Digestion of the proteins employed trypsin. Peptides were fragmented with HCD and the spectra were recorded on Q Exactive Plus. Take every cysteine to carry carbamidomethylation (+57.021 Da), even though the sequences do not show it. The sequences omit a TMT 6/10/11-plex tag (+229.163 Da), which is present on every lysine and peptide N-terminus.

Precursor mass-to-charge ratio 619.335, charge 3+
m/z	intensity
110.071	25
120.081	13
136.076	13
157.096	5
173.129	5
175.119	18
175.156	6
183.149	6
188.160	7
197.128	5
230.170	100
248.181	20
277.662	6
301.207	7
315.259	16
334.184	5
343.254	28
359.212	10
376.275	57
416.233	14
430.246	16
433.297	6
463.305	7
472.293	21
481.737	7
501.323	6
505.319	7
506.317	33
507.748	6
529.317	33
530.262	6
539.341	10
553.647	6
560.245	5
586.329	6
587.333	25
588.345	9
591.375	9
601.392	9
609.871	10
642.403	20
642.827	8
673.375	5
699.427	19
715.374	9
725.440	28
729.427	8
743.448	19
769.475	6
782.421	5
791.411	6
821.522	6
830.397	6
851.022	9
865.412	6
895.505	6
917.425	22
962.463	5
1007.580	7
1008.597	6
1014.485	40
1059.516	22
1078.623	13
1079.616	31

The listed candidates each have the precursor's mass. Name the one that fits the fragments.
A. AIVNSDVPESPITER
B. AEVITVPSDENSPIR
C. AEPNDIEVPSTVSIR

The peptide is AEVITVPSDENSPIR (B).

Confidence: 0.99
Interpreted peaks: 175.119 -> y1; 472.293 -> y4; 586.329 -> y5; 715.374 -> y6; 830.397 -> y7; 917.425 -> y8; 1014.485 -> y9; 507.748 -> y9++; 301.207 -> b1; 430.246 -> b2; 529.317 -> b3; 642.403 -> b4; 743.448 -> b5; 725.440 -> b5-H2O; 1008.597 -> b8-H2O; 501.323 -> a3; 230.170 -> tag ion